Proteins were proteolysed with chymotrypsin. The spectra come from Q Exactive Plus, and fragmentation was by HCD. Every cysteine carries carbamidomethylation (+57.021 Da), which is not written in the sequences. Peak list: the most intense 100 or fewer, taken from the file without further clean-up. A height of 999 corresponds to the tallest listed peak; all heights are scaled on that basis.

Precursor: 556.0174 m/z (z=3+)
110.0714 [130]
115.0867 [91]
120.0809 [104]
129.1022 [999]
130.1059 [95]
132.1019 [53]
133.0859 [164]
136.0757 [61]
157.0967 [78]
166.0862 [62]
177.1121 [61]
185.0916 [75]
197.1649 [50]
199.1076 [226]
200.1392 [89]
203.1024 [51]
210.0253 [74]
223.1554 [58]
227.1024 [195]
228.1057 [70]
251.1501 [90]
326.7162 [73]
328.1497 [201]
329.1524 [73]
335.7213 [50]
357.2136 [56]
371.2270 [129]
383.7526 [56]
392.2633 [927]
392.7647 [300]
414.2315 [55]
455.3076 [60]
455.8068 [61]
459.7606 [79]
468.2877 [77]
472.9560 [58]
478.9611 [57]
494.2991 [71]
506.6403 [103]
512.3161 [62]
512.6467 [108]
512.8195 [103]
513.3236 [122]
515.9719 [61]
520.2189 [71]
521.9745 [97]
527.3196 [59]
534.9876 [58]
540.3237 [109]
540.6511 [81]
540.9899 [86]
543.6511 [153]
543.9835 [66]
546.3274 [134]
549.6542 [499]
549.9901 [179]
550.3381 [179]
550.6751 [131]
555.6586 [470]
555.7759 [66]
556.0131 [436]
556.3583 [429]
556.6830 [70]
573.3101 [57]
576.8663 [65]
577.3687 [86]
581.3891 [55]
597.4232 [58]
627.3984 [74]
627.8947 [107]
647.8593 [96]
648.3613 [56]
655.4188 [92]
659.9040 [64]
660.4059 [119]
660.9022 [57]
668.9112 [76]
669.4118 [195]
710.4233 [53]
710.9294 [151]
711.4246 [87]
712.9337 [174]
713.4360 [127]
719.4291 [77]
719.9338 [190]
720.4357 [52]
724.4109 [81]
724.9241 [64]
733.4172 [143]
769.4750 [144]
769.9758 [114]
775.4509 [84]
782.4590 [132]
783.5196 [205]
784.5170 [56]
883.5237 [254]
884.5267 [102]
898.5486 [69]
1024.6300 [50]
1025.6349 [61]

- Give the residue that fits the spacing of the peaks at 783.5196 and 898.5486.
  That is a gap of 115.0290, so it matches aspartate (D) (residue mass 115.0269).

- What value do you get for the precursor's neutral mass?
  That works out to 1665.030 Da: (m/z − 1.00728) × 3.

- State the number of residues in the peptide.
  Residue count: 15.

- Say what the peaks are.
  132.1019	y1
199.1076	b4-NH3++
357.2136	b3
383.7526	y7-NH3++
392.2633	y7++
392.7647	y7++ 13C
414.2315	b4
546.3274	b10-NH3++
550.3381	p-NH3+++
550.6751	p-NH3+++ 13C
556.0131	p+++
581.3891	int PKRAK
655.4188	b6
712.9337	y13++
713.4360	y13++ 13C
769.4750	y14++
769.9758	y14++ 13C
783.5196	y7
784.5170	y7 13C
883.5237	b8
884.5267	b8 13C
898.5486	y8

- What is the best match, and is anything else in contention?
  KLDGKLIDPKRAKAL
Probability: 99%